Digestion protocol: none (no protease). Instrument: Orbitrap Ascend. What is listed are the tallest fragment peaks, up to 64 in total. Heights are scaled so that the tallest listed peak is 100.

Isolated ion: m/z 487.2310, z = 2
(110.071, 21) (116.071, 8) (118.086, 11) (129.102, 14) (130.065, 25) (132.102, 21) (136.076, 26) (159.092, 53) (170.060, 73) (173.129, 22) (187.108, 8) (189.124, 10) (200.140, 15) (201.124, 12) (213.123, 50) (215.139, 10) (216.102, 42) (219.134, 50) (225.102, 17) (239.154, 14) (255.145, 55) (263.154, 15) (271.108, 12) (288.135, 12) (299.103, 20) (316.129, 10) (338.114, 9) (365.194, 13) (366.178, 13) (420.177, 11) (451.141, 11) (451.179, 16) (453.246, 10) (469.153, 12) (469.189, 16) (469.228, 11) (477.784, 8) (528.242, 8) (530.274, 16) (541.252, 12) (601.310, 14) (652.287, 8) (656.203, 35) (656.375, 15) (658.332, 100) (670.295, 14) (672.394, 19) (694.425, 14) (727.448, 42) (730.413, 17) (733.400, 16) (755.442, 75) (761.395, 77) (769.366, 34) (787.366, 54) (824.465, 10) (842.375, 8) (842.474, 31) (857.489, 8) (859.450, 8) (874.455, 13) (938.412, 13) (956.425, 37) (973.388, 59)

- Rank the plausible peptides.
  {"WEGAFQHV": "99%"}

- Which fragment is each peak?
  118.086 y(1) +V, 255.145 y(2) +H, 530.274 y(4) +FQ, 601.310 y(5) +A, 658.332 y(6) +G, 316.129 b(2) +WE, 365.194 y(3)-18, 366.178 y(3)-17, 769.366 y(7)-18, 420.177 b(7)-17^2, 288.135 a(2), 110.071 immonium H, 159.092 immonium W

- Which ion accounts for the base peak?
  The ion observed at m/z 658.332 is y(6). It represents the last 6 residues (GAFQHV), charge 1+.

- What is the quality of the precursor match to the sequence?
  The error is +2.1 ppm relative to the theoretical m/z of 487.2300.

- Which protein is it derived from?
  Elongation factor 1-gamma (EEF1G, P26641), residues 419 to 426.

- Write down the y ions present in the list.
  y1, y2, y4, y5 and y6.